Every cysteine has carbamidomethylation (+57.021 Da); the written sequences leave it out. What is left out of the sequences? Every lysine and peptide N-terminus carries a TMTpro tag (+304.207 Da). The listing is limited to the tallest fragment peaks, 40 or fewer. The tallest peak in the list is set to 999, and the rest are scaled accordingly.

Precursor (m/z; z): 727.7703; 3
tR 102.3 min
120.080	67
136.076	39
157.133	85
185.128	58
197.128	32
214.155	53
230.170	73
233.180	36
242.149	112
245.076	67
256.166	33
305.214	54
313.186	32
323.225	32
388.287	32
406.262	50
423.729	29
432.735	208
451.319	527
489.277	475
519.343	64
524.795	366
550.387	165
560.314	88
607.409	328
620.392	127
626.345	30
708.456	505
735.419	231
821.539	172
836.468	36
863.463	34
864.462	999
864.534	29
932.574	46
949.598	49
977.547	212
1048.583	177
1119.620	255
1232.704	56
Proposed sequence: TLTDELAALQITGVK
Confidence: 99%
Mods: only the fixed ones
Formula: C85[13C]14H171N19[15N]4O30
Precursor mass error: -1.0 ppm
Cleavages seen: 14 of 14
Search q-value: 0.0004
Protein: Estradiol 17-beta-dehydrogenase 11 (HSD17B11, Q8NBQ5)
Location: 198-212
Taxon: Homo sapiens
Neutral mass: 2180.289 Da
Order taken from the database: none
Ions assigned: {"int(LA-CO)": 157.133, "int(LA)": 185.128, "int(LQ-CO)": 214.155, "int(LQ)": 242.149, "int(DE)": 245.076, "int(LAA)": 256.166, "tag ion": 305.214, "int(ALQ)": 313.186, "b1": 406.262, "y1": 451.319, "b2": 519.343, "y2": 550.387, "y3": 607.409, "b3": 620.392, "y4": 708.456, "b4": 735.419, "y5": 821.539, "a5": 836.468, "b5": 864.462, "y6-NH3": 932.574, "y6": 949.598, "b6": 977.547, "b7": 1048.583, "b8": 1119.620, "b9": 1232.704}

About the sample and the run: Organism: Homo sapiens. Digestion was done with trypsin. The instrument in this experiment was Orbitrap Exploris 480; ions were fragmented by HCD.